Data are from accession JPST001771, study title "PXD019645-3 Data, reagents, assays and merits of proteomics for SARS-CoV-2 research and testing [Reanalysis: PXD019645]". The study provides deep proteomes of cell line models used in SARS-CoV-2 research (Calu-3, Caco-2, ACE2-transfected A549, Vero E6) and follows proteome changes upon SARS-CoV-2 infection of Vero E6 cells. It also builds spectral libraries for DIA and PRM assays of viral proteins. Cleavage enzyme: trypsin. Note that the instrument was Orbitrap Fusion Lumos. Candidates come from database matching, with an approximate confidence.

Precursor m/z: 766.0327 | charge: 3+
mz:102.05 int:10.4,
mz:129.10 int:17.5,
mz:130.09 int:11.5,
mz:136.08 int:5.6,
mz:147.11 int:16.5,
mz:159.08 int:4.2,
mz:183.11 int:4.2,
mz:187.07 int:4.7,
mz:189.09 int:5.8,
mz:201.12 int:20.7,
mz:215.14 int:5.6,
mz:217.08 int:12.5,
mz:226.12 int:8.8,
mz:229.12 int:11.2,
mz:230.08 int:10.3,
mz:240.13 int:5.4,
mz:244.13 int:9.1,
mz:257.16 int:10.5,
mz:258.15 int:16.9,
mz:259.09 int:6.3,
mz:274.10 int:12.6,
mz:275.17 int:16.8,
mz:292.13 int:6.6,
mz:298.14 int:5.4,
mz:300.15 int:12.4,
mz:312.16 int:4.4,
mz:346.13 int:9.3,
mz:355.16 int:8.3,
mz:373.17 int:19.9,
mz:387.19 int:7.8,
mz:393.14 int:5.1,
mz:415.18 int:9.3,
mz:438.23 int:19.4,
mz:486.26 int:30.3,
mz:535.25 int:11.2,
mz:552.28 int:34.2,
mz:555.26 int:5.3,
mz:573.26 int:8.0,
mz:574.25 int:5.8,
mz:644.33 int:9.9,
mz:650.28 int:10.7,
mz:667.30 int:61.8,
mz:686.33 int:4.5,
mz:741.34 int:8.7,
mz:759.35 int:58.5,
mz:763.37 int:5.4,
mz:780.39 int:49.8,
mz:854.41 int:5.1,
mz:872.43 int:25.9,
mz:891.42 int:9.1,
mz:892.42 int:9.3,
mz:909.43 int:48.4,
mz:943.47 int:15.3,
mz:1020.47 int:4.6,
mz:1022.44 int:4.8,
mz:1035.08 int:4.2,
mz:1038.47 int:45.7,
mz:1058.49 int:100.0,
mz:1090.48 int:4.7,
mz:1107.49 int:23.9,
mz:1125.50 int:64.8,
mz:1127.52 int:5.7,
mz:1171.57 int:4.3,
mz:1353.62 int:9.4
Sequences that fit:
- DKEISADLADLSEELDNYQK (prob. 99%)
Modifications: none
Chemical formula: C97H154N24O40
Calculated mass: 2295.0754 Da
Precursor mass error: +0.4 ppm
Share of listed intensity explained: 93%
Bonds covered: 17 of 19
Order not shown by the fragments: D1-K2, S5-A6
Marked peaks: 102.05 -> imm E, 129.10 -> y1-H2O, 130.09 -> y1-NH3, 136.08 -> imm Y, 147.11 -> y1, 159.08 -> internal-SA, 183.11 -> internal-IS-H2O, 187.07 -> internal-AD, 189.09 -> internal-SE-CO, 201.12 -> internal-IS, 217.08 -> internal-SE, 226.12 -> b2-H2O, 229.12 -> internal-DL, 230.08 -> internal-DN, 244.13 -> b2, 257.16 -> y2-H2O, 258.15 -> y2-NH3, 259.09 -> internal-EE, 274.10 -> internal-SAD, 275.17 -> y2, 292.13 -> internal-YQ, 300.15 -> internal-ADL, 346.13 -> internal-SEE, 355.16 -> b3-H2O, 373.17 -> b3, 387.19 -> internal-ISAD, 393.14 -> internal-DNY, 415.18 -> internal-DLAD, 438.23 -> y3, 486.26 -> b4, 535.25 -> y4-NH3, 552.28 -> y4, 644.33 -> b6, 650.28 -> y5-NH3, 667.30 -> y5, 741.34 -> b7-H2O, 759.35 -> b7, 780.39 -> y6, 854.41 -> b8-H2O, 872.43 -> b8, 891.42 -> y7-H2O, 892.42 -> y7-H2O isotope, 909.43 -> y7, 943.47 -> b9, 1020.47 -> y8-H2O, 1038.47 -> y8, 1058.49 -> b10, 1107.49 -> y9-H2O, 1125.50 -> y9, 1171.57 -> b11, 1353.62 -> y11